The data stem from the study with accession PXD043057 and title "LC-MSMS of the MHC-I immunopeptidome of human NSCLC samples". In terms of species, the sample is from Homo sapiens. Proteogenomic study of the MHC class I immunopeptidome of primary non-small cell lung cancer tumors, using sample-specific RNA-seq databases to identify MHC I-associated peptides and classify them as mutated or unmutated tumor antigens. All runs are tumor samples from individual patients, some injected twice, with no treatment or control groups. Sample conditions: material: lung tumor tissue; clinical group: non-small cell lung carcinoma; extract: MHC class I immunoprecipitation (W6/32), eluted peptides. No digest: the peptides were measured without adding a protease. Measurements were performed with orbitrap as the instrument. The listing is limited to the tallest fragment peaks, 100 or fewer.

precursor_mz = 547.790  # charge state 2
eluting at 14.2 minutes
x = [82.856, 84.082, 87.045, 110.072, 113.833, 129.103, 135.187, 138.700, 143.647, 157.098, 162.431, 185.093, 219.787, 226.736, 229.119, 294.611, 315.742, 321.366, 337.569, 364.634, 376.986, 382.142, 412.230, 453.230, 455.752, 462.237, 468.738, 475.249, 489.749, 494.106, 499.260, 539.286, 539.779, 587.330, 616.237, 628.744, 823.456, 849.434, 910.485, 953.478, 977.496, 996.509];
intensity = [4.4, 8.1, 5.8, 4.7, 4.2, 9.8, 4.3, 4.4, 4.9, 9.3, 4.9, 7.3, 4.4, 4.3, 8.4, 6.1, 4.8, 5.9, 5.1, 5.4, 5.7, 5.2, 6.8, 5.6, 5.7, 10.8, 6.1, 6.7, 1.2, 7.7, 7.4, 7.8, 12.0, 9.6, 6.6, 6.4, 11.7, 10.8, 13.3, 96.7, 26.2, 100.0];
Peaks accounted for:
| m/z | ion |
|---|---|
| 587.330 | y5 |
| 823.456 | y7 +HV |
| 412.230 | y7 2+ |
| 910.485 | y8 +S |
| 455.752 | y8 2+ |
| 185.093 | b2 +SP |
| 849.434 | b8 |
| 977.496 | b9 +Q |
| 229.119 | y2-NH3 |
| 157.098 | a2 |
| 539.286 | prec-NH3 2+ |
| 110.072 | imm. H |
Top hit: SPSHVRGQQV - confident, 99%
Modified residues: none
Elemental formula: C45H75N17O15
Theoretical neutral mass: 1093.5629 Da
Matched intensity: 25%
Bond coverage: 5 of 9
Protein: Toll-like receptor 2 (TLR2, O60603)
Organism: Homo sapiens
Observed mass: 1093.565 Da